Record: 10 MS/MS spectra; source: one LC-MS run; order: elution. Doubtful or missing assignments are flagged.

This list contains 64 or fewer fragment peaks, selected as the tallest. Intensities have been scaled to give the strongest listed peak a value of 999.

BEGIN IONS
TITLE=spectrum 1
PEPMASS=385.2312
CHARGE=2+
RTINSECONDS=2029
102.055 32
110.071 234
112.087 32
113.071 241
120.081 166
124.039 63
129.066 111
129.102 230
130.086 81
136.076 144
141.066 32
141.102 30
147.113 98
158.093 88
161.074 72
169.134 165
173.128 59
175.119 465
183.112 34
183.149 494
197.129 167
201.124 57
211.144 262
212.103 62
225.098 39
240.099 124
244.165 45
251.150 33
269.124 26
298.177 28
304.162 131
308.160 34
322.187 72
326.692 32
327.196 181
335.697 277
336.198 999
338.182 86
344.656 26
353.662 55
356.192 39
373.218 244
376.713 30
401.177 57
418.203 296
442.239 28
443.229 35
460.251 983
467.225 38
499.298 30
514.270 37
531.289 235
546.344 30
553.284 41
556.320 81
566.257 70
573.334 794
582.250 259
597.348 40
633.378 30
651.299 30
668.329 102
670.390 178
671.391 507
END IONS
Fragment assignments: 175.119 -> y1 +R, 373.218 -> y3 +PT, 460.251 -> y4 +S, 573.334 -> y5 +L, 670.390 -> y6 +P, 335.697 -> y6++, 197.129 -> b2 +VP, 158.093 -> y1-NH3, 356.192 -> y3-NH3, 442.239 -> y4-H2O, 443.229 -> y4-NH3, 326.692 -> y6-H2O++, 169.134 -> a2, 376.713 -> precursor-NH3++, 298.177 -> PLS internal, 112.087 -> imm. R-NH3
Ranking:
1) VPLSPTR [fairly confident, 90%]

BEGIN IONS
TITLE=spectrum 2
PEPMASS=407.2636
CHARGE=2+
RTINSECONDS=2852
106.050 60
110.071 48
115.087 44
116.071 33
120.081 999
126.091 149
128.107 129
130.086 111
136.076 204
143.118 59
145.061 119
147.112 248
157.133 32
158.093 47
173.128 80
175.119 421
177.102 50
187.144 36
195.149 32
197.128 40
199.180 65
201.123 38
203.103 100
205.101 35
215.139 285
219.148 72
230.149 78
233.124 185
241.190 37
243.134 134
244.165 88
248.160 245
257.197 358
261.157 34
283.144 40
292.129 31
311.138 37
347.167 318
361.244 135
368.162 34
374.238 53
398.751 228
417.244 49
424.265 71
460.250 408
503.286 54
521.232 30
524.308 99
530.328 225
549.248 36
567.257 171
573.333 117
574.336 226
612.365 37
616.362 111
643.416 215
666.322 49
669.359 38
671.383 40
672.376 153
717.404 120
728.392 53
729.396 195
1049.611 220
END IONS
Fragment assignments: 147.112 -> y1 +K, 261.157 -> y2 +N, 417.244 -> y4 +VG, 530.328 -> y5 +L, 643.416 -> y6 +I, 130.086 -> y1-NH3, 143.118 -> a2, 398.751 -> precursor-NH3++
Ranking:
1) AVILVGNK [leaning, 80%]
Likely also present: SGFYLTK, charge 2, m/z 408.22; its peaks: 145.061 -> b2, 248.160 -> y2, 292.129 -> b3, 361.244 -> y3, 524.308 -> y4, 728.392 -> y6

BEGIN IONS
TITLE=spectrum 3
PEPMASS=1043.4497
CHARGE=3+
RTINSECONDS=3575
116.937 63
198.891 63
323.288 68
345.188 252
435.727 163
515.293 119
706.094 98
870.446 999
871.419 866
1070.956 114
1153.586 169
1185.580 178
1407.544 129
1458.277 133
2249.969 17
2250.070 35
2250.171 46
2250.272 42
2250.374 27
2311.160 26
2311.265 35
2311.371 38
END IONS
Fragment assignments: none made
Ranking: unidentified

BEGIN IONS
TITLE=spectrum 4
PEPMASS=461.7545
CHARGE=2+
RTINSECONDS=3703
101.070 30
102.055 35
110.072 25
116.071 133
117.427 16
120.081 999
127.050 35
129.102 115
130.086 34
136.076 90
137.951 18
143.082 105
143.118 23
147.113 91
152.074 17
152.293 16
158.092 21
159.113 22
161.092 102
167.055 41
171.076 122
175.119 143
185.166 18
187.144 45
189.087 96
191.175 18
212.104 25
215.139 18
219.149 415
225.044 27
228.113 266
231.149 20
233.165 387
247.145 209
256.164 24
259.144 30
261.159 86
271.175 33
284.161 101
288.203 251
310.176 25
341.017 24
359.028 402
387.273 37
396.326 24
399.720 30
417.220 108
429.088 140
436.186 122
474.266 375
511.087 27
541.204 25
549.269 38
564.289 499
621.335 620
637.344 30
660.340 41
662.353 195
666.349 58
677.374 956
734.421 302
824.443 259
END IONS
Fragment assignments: 175.119 -> y1 +R, 288.203 -> y2 +L, 474.266 -> y4 +GE, 621.335 -> y5 +F, 734.421 -> y6 +L, 189.087 -> b2 +ST, 158.092 -> y1-NH3, 271.175 -> y2-NH3, 171.076 -> b2-H2O, 284.161 -> b3-H2O, 161.092 -> a2, 102.055 -> imm. E, 120.081 -> imm. F
Ranking:
1) STLFGELR [fairly confident, 90%]
Likely also present: VFLFQNR, charge 2, m/z 462.26; its peaks: 247.145 -> b2, 417.220 -> y3, 564.289 -> y4, 677.374 -> y5, 824.443 -> y6

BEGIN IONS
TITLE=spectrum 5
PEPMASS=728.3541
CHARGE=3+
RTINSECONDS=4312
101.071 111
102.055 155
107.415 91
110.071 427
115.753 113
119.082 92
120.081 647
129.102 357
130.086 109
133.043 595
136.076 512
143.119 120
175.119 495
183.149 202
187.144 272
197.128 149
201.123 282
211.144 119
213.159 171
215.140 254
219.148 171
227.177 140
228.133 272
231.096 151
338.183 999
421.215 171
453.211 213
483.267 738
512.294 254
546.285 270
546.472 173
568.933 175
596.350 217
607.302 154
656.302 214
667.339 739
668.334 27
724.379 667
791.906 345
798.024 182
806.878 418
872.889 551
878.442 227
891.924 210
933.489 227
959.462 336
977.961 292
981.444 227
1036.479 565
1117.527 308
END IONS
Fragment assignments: none made
Ranking: unidentified

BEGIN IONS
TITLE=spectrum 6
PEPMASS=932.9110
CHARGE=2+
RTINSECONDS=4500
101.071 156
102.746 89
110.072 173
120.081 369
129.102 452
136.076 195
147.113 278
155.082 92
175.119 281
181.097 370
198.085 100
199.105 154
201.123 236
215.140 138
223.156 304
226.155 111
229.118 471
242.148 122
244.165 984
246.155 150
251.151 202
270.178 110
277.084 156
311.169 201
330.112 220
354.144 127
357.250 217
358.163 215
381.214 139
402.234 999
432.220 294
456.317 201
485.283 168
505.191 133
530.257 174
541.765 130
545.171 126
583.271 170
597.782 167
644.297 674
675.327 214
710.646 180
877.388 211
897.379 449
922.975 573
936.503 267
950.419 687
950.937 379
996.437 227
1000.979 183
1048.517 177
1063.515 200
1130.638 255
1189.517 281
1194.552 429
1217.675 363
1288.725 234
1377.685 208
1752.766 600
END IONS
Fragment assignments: none made
Ranking: not identified

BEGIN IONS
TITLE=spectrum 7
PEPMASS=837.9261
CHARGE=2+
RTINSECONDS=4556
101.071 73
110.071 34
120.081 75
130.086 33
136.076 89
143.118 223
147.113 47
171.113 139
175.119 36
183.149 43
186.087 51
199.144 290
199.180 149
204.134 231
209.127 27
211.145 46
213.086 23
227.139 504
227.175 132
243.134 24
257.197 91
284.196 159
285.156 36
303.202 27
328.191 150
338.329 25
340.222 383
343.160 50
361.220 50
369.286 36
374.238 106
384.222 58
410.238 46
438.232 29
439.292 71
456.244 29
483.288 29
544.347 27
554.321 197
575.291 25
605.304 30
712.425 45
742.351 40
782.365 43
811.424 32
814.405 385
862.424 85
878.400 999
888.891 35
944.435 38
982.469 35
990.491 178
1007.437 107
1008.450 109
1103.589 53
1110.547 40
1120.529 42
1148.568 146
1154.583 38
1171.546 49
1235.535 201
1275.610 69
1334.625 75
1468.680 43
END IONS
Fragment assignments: none made
Ranking: unassigned

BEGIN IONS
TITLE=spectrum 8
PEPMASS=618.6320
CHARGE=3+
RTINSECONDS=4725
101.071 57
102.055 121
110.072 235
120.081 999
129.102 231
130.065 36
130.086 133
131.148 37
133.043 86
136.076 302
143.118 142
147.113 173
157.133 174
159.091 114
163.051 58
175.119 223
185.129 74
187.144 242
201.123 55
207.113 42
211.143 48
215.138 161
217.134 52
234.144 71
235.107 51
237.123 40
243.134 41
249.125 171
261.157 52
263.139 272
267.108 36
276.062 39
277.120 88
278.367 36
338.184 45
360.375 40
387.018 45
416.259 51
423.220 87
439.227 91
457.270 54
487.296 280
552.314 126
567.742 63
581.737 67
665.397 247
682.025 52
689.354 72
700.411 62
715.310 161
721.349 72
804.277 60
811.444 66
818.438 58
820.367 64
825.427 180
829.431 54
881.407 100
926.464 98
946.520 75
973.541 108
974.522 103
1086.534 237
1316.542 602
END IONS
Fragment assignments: none made
Ranking: no peptide assigned
Some peaks fit a peptide that may have been co-isolated: HESQHGHEGYPGILTC(cam)LITYR, charge 4, m/z 617.80; its peaks: 175.119 -> y1, 267.108 -> b2, 338.184 -> y2, 439.227 -> y3, 552.314 -> y4, 665.397 -> y5, 825.427 -> y6, 1316.542 -> b12

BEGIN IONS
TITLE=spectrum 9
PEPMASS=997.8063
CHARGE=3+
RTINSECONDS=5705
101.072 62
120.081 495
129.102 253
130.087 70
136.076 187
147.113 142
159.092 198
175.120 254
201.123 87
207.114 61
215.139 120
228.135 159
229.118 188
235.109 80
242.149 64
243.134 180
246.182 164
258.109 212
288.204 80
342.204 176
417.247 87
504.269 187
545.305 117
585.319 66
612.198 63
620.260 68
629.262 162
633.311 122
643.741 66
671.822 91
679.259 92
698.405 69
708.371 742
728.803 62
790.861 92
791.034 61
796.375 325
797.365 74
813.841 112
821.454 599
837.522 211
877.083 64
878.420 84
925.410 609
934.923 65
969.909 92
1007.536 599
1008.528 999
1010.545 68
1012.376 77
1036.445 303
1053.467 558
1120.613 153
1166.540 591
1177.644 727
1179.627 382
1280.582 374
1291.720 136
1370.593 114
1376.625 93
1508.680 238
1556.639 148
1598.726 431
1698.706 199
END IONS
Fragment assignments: none made
Ranking: no confident match

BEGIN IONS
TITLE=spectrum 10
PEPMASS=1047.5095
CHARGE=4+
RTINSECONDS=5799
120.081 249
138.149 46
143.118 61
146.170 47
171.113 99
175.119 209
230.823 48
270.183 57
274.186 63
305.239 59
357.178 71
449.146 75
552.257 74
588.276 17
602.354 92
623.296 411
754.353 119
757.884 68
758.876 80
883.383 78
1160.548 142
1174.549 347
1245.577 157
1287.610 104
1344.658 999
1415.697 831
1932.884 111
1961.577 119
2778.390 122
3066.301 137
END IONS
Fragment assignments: none made
Ranking: no confident match

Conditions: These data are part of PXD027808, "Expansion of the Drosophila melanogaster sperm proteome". The sample was obtained from Drosophila melanogaster. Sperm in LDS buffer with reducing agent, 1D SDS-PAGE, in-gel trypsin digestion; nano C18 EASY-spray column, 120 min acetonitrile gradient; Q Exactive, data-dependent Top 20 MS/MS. Conditions of this sample: strain: w1118; material: sperm from seminal vesicles; time: 7 days old; medium: cornmeal medium. The protease here was trypsin. Instrument for these spectra: Q Exactive.